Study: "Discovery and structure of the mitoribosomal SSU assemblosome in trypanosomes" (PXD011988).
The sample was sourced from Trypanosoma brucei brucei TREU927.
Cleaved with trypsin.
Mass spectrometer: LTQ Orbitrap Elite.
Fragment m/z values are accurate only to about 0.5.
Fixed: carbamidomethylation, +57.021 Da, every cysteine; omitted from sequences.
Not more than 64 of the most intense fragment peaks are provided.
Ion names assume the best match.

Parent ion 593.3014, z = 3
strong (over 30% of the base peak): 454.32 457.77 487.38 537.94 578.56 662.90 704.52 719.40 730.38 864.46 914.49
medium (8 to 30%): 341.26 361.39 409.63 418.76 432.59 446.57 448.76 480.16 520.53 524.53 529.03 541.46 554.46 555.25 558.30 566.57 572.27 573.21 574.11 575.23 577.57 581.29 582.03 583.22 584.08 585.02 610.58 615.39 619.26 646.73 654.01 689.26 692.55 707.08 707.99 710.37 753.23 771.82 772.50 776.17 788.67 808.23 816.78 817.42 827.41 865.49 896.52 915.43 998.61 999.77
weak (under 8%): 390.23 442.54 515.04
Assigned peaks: 390.23: y3 +NTR, 487.38: y4 +P, 558.30: y5 +A, 615.39: y6 +G, 730.38: y7 +N(deam), 817.42: y8 +S, 914.49: y9 +P, 457.77: y9++, 537.94: y10++ +C, 619.26: y11++ +Y, 662.90: y12++ +S, 719.40: y13++ +I, 776.17: y14++ +I, 341.26: b3 +KVI, 454.32: b4 +I, 541.46: b5 +S, 704.52: b6 +Y, 864.46: b7 +C, 865.49: b7 13C, 915.43: y9 13C
Possible identities: {"KVIISYCPSN(deam)GAPNTR": "98%"}
Intensity explained: 51% | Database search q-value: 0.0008 | Protein match: Large ribosomal subunit protein mL43 (Tb04.3I12.430, Q583E5) | Observed mass: 1776.882 Da